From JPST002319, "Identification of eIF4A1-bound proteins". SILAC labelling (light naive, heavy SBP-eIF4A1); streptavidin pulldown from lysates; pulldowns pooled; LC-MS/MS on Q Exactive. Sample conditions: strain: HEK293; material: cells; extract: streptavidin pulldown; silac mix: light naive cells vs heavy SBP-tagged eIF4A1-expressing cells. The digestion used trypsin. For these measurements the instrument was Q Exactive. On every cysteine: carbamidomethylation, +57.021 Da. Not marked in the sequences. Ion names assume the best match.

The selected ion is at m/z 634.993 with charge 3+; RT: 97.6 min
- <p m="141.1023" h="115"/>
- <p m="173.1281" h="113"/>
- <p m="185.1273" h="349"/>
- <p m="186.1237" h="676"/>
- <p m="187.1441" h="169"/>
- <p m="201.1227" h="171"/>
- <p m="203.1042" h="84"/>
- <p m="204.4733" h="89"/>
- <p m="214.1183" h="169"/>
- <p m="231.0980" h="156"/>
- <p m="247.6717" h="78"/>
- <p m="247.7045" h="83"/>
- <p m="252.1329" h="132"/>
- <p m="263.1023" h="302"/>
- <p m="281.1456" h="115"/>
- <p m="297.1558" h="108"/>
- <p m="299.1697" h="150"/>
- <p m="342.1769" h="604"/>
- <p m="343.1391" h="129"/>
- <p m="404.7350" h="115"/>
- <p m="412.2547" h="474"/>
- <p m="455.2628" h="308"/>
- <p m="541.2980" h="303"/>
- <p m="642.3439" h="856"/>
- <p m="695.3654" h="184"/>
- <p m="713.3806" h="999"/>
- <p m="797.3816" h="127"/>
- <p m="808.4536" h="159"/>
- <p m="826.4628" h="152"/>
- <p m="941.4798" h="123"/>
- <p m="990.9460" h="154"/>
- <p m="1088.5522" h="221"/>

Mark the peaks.
y1 185.1273, y2 299.1697, y3 412.2547, y4 541.2980, y5 642.3439, y6 713.3806, y7 826.4628, y9 1088.5522, b2 214.1183, b3 342.1769, b4 455.2628, y6-H2O 695.3654, y7-H2O 808.4536, y7-H2O++ 404.7350, a2 186.1237, int. SI-CO 173.1281, int. SI 201.1227, int. TE-CO 203.1042, int. TE 231.0980, int. FD 263.1023

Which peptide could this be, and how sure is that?
NVQICSIFDIATELNR(+10.01) (confidence 0.99)

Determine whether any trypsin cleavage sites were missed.
Count: 0.

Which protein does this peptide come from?
Lipoamide acyltransferase component of branched-chain alpha-keto acid dehydrogenase complex, mitochondrial (DBT, P11182), residues 361 to 376.

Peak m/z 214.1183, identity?
At m/z 214.1183 the ion is b2, which denotes the first 2 residues (NV), charge 1+.

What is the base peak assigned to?
mz=713.3806; ion=y6; description=the last 6 residues (ATELNR), charge 1+